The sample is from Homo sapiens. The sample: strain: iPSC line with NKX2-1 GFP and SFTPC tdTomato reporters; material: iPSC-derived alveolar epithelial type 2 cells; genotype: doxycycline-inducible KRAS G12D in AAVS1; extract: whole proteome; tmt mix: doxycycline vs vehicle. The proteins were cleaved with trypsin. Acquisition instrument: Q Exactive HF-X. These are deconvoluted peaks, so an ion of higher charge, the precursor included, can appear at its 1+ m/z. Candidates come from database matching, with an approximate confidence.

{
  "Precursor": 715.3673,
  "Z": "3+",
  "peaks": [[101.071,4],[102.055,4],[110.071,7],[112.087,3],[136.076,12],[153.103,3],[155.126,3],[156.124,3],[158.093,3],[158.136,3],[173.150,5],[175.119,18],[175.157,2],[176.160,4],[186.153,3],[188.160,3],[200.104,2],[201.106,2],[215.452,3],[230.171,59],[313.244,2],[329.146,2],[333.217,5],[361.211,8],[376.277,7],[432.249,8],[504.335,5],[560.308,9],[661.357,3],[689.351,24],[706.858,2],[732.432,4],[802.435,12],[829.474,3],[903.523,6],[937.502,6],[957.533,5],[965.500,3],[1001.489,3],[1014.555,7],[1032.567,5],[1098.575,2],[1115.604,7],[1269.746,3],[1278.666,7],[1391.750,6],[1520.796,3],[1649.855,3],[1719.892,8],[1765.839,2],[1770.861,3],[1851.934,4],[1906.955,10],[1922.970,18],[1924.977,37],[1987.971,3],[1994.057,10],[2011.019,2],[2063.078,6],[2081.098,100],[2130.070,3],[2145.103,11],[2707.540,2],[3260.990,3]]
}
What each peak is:
230.171 tag ion
689.351 b4
175.119 y1
136.076 Imm-Y
802.435 b5
560.308 b3
361.211 b1
1719.892 y12-CH4SO
432.249 b2
1278.666 y8-CH4SO
1115.604 y7-CH4SO
1014.555 y6-H2O
937.502 a6
1391.750 y9-CH4SO
903.523 y5
333.217 a1
1032.567 y6
101.071 Imm-Q
102.055 Imm-E
661.357 a4
965.500 b6
112.087 Imm-R-NH3
1520.796 y10-CH4SO
158.093 y1-NH3
329.146 int(AQE)
Rank 1: [TMT6plex]-MAQELYM[Oxidation]EQK[TMT6plex]NER
How sure: 0.99
Other contenders: none close
Mods: a TMT 6/10/11-plex tag on the N-terminus, oxidation on M7 and a TMT 6/10/11-plex tag on K10; Elemental formula: C85[13C]8H152N22[15N]2O29S2; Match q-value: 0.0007; From protein: Eukaryotic translation initiation factor 3 subunit B (EIF3B, P55884); Observed mass: 2143.080 Da; Residues the ladder does not order: Q9-E12